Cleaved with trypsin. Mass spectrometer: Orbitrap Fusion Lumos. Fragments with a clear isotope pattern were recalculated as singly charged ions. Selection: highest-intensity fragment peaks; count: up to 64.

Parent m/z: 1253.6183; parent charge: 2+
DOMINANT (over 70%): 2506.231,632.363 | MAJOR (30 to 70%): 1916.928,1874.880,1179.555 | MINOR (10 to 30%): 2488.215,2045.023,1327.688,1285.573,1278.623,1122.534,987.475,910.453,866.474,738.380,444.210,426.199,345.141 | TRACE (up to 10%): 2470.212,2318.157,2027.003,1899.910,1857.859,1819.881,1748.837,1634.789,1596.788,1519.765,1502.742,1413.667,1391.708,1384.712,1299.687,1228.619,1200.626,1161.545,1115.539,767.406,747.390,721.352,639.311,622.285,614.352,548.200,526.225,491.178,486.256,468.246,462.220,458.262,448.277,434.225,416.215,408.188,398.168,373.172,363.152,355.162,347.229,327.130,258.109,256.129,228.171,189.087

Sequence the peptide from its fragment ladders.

The precursor at m/z 1253.6183 with charge 2+ has a neutral mass of 2505.222 Da.

y ladder from the C-terminus, baseline water + proton = 19.018:
y? 347.229: +328.211 = a stretch of undetermined residues
y? 448.277: +101.048 = T
y? 632.363: +184.086 = a mass that would fit P + S
y? 747.390: +115.027 = D
y? 910.453: +163.063 = Y
y? 1122.534: +212.081 = a mass that would fit D + P
y? 1179.555: +57.021 = G
y? 1278.623: +99.068 = V
y? 1391.708: +113.085 = L/I
y? 1519.765: +128.057 = Q
y? 1634.789: +115.024 = D
y? 1748.837: +114.048 = N
y? 1819.881: +71.044 = A
y? 1916.928: +97.047 = P
y? 2045.023: +128.095 = K
y? 2318.157: +273.134 = a mass that would fit C(+57.02) + L/I
Gap between the last y ion and the whole peptide (MH+): 188.07 = a mass that would fit G + M, or S + T

b ladder from the N-terminus, baseline proton = 1.007:
b2 189.087: +188.080 = a mass that would fit G + M, or S + T
b4 363.152: +174.065 = a mass that would fit S + S
b5 462.220: +99.068 = V
b? 987.475: +525.255 = a stretch of undetermined residues
b? 1115.539: +128.064 = Q
b? 1228.619: +113.080 = L/I
b? 1327.688: +99.069 = V
b? 1384.712: +57.024 = G
b? 1596.788: +212.076 = a mass that would fit D + P
b? 1874.880: +278.092 = a mass that would fit D + Y, or F + M, or M + M(+15.99)

What the steps support is [gap 188.080][gap 174.065]VKPANDQLVG[gap 212.076]YD[gap 184.086]T[gap 328.211]; they leave the rest open. Leu and Ile weigh the same, so both are written L.

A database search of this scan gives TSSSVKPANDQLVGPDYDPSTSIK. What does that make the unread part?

188.080: TS, 188.080 by calculation
174.065: SS, 174.064 by calculation
212.076: PD, 212.080 by calculation
184.086: PS, 184.085 by calculation
328.211: SIK, 328.211 by calculation
Its calculated mass is 2505.223 Da, and the precursor gives 2505.222.

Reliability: 99%
Assigned peaks:
189.09 → b2
228.17 → VK internal
258.11 → b3-H2O
345.14 → b4-H2O
347.23 → y3
363.15 → b4
373.17 → PSTS internal
398.17 → PAND internal
434.23 → a5
444.21 → b5-H2O
448.28 → y4
462.22 → b5
486.26 → PSTSI internal
491.18 → PDYD internal
526.23 → PANDQ internal
614.35 → y6-H2O
632.36 → y6
639.31 → PANDQL internal
747.39 → y7
910.45 → y8
987.48 → b10
1115.54 → b11
1122.53 → y10
1161.55 → y11-H2O
1179.56 → y11
1200.63 → a12
1228.62 → b12
1278.62 → y12
1299.69 → a13
1327.69 → b13
1384.71 → b14
1391.71 → y13
1502.74 → y14-NH3
1519.77 → y14
1596.79 → b16
1634.79 → y15
1748.84 → y16
1819.88 → y17
1857.86 → b18-NH3
1874.88 → b18
1899.91 → y18-NH3
1916.93 → y18
2027.00 → y19-H2O
2045.02 → y19
2318.16 → y22
2506.23 → precursor